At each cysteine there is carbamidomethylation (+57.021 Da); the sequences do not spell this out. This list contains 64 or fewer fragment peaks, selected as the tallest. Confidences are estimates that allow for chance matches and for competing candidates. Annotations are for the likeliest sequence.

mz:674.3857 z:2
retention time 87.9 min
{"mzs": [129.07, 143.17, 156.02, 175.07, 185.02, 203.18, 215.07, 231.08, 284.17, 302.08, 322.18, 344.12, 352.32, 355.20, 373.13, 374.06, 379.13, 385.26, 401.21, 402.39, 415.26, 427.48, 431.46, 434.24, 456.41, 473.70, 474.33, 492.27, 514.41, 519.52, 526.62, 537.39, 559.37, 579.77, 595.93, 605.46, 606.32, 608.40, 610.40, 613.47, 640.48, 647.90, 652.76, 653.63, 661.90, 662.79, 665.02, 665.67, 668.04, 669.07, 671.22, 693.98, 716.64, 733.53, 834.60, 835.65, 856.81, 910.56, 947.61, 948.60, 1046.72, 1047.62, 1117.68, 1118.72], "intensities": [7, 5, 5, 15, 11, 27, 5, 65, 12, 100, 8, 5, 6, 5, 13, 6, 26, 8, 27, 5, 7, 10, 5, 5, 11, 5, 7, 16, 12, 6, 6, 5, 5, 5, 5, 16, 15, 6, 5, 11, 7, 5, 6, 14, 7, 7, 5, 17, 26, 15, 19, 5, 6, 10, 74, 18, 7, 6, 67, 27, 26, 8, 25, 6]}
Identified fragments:
175.07: y1
203.18: a2
231.08: b2
284.17: b3-18
302.08: b3
322.18: y2
373.13: a4
379.13: y3
401.21: b4
402.39: b4 M+1
492.27: y4
514.41: b5
559.37: y10^2+
605.46: y5
665.67: prec-18^2+
733.53: y6
834.60: y7
835.65: y7 M+1
947.61: y8
948.60: y8 M+1
1046.72: y9
1047.62: y9 M+1
1117.68: y10
1118.72: y10 M+1
Sequence: TEAVLTQILGFR
Conf.: confident
Lower-ranked matches: none
PTMs: none
Formula: C61H102N16O18
Bond coverage: 10 of 11

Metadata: Sample from Methylorubrum extorquens PA1. Sample details: strain: PA1; material: bacterial cells; setting: in planta (Arabidopsis thaliana phyllosphere). For digestion, trypsin was used. Spectra were recorded on Orbitrap Fusion using HCD fragmentation. MS2 resolution: low (0.5 m/z tolerance).